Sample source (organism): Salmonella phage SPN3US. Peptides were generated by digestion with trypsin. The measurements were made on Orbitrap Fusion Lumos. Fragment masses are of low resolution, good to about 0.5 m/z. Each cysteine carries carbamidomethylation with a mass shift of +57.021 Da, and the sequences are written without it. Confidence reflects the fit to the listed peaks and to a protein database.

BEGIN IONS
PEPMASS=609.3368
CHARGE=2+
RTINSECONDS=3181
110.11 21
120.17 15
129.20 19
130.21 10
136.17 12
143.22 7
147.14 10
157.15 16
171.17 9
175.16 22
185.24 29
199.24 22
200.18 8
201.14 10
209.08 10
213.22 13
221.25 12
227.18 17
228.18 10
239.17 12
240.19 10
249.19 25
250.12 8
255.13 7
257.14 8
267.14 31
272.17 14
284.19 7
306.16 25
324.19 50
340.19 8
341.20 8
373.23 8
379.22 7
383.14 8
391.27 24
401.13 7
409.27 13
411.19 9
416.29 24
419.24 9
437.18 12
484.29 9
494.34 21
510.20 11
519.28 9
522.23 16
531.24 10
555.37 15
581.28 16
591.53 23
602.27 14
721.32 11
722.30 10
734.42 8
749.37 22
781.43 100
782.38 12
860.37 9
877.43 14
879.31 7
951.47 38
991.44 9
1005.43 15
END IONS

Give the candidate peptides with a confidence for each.
1. EHGIPELAVPR - 0.98

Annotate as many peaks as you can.
  110.11 immonium H
  157.15 y1-H2O
  175.16 y1
  239.17 a2
  249.19 b2-H2O
  255.13 y2-NH3
  267.14 b2
  272.17 y2
  306.16 b3-H2O
  324.19 b3
  391.27 y7²⁺
  409.27 a4
  419.24 b4-H2O
  437.18 b4
  555.37 y5
  781.43 y7
  782.38 y7 13C
  951.47 y9

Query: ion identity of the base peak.
m/z: 781.43 | Ion: y7 | Description: the last 7 residues (PELAVPR), charge 1+